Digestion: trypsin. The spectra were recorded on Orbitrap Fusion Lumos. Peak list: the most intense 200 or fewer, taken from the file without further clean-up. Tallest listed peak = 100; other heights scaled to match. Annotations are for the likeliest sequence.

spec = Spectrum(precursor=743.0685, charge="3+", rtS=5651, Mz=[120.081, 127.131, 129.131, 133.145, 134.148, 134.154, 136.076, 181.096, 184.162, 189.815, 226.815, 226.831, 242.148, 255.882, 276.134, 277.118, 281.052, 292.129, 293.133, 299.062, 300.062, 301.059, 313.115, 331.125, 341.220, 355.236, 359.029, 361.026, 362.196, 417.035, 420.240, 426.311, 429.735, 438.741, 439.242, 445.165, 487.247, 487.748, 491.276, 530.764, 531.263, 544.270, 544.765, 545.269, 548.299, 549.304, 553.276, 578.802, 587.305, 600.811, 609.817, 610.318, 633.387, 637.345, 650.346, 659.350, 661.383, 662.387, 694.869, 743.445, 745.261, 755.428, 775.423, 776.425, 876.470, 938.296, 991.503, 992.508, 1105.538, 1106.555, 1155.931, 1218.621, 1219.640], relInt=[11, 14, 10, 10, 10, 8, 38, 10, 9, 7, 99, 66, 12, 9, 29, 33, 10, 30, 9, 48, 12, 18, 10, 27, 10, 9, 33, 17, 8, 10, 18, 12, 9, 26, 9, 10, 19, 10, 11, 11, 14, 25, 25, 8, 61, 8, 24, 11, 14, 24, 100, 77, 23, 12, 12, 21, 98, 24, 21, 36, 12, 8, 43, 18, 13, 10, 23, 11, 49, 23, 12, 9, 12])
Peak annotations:
661.38 b(4)
548.30 b(3)
1105.54 b(8)
775.42 b(5)
136.08 Imm-Y
277.12 y(2)-17
276.13 y(2)-18
331.13 int NTD
662.39 b(4)+i
991.50 b(7)
633.39 a(4)
776.43 b(5)+i
420.24 b(1)
127.13 reporter
876.47 b(6)
242.15 int AGI
120.08 Imm-F
992.51 b(7)+i
491.28 b(2)
133.15 reporter
313.12 int NTD-18
134.15 reporter
129.13 reporter
445.17 int NTDN
341.22 int VALG
1218.62 b(9)
134.15 reporter
549.30 b(3)+i
Candidates, best first:
#1 [+304.2071]-DAGINTDNIVALGLVYQF (confident, 99%)
PTMs: a TMTpro tag on the N-terminus | Chemical formula: C95[13C]7H160N22[15N]2O31 | Precursor neutral mass: 2226.184 Da | Stretches of unproven order: V10-F18